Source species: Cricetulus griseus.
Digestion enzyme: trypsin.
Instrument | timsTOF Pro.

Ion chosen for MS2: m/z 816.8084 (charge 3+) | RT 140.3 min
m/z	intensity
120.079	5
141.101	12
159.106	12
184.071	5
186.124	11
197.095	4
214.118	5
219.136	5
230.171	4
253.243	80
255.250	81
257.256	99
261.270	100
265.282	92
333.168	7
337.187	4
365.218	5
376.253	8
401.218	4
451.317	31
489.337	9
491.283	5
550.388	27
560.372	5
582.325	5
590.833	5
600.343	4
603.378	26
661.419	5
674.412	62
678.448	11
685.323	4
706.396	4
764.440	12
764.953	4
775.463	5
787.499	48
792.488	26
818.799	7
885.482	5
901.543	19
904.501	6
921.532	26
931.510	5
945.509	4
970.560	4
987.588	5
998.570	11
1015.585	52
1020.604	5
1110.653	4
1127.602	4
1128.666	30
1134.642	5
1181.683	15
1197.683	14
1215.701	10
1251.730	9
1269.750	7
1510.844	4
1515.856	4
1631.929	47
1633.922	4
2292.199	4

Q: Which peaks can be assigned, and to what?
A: 376.253 -> b_1, 451.317 -> y_1, 489.337 -> b_2, 550.388 -> y_2, 603.378 -> b_3, 661.419 -> y_3-NH3, 674.412 -> b_4, 678.448 -> y_3, 775.463 -> y_4-NH3, 787.499 -> b_5, 792.488 -> y_4, 901.543 -> b_6, 904.501 -> y_5-NH3, 921.532 -> y_5, 987.588 -> a_7, 1015.585 -> b_7, 1020.604 -> y_6, 1110.653 -> b_8-H2O, 1128.666 -> b_8, 1134.642 -> y_7, 1197.683 -> b_9-H2O, 1215.701 -> b_9, 1510.844 -> b_12-NH3

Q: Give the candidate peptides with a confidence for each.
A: (+304.21)-ALNALNNLSVNVENQVK(+304.21) 0.99

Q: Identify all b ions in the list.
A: b1, b2, b3, b4, b5, b6, b7, b8 and b9.

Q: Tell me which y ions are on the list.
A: y1, y2, y3, y4, y5, y6 and y7.